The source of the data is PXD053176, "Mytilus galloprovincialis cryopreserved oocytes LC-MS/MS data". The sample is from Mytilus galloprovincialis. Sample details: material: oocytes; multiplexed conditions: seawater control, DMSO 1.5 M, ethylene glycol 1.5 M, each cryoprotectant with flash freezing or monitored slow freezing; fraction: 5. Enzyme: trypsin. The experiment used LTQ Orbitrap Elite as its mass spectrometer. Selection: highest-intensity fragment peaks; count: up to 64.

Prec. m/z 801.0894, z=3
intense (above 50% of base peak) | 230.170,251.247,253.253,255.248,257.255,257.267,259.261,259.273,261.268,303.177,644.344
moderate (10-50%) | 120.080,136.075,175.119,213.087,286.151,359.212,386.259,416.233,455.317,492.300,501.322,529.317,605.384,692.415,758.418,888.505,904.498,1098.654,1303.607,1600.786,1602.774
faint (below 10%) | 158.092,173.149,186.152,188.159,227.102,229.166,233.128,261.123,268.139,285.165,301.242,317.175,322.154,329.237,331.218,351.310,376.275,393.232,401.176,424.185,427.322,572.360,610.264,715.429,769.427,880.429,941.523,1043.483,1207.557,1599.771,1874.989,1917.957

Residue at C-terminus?
That is arginine (R).

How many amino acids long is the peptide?
15 residues in total.

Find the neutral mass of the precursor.
2400.246 Da, found by subtracting 1.00728 from the m/z and multiplying the difference by 3.

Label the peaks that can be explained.
y1 (175.119); y2 (303.177); y6 (880.429); y7 (1043.483); y9 (1303.607); b1 (359.212); b2 (416.233); b3 (529.317); b4 (644.344); b6 (1098.654); y1-17 (158.092); y2-18 (285.165); y2-17 (286.151); y3-17 (401.176); a1 (331.218); a3 (501.322); int(PYY) (424.185); int(PYYW) (610.264); int(PK[+229.1629]PY) (715.429); immonium Y (136.075); tag ion (230.170)

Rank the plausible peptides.
[+229.1629]-EGIDPK[+229.1629]PYYWYLDQR (confidence 99%)

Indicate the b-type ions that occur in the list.
b1, b2, b3, b4 and b6.

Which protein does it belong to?
asparagine--tRNA ligase (MGAL_10B090850, A0A8B6FKR8), residues 270 to 284.

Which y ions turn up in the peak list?
y1, y2, y6, y7 and y9.